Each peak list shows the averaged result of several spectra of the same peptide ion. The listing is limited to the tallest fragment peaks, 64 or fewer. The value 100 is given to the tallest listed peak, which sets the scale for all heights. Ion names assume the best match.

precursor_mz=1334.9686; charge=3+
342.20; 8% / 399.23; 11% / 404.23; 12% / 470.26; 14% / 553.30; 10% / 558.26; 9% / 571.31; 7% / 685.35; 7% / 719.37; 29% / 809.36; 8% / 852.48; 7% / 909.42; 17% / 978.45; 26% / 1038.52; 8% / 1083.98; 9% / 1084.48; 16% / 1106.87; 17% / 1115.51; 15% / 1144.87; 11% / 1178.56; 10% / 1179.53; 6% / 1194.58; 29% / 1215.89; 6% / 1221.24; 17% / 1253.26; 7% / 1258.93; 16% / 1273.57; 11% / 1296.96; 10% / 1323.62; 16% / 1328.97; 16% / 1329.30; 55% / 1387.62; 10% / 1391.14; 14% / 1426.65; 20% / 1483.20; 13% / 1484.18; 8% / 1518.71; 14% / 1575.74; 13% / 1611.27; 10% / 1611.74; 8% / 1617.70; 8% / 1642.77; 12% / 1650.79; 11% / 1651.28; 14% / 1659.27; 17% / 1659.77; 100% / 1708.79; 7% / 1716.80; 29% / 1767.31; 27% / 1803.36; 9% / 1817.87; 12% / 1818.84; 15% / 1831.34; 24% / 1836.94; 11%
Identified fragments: 404.23 is y4 | 719.37 is y7 +SVE | 978.45 is y10 +GSD | 1115.51 is y11 +H | 558.26 is y11 2+ | 1273.57 is y13 +GT | 1818.84 is y18 | 1084.48 is y21 2+ +YAD | 1391.14 is y27 2+ | 1426.65 is y28 2+ +A | 1483.20 is y29 2+ +L | 1518.71 is y30 2+ +A | 1575.74 is y31 2+ +N | 1611.27 is y32 2+ +A | 1659.77 is y33 2+ +P | 1716.80 is y34 2+ +N | 1767.31 is y35 2+ +T | 1831.34 is y37 2+ +GA | 1221.24 is y37 3+ | 1258.93 is y38 3+ +L | 342.20 is b3 +DLL | 399.23 is b4 +G | 470.26 is b5 +A | 571.31 is b6 +T | 685.35 is b7 +N | 1038.52 is b11 | 1642.77 is b33 2+ | 1650.79 is y33-H2O 2+ | 1651.28 is y33-NH3 2+ | 553.30 is b6-H2O | 1328.97 is precursor-H2O 3+ | 1329.30 is precursor-NH3 3+ | 1611.74 is y32 2+ iso1
Sequences that fit:
- DLLGATNPANALAGTLRADYADSLTEN(+0.98)GTHGSDSVESAAR (likely)
- DLLGATNPAN(+0.98)ALAGTLRADYADSLTENGTHGSDSVESAAR (long shot)
Protein match: Nucleoside diphosphate kinase (ndk, P0A763)
Residues: 88-127
Species: Escherichia coli

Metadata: Sample species: Escherichia coli. Fragmentation was carried out by HCD.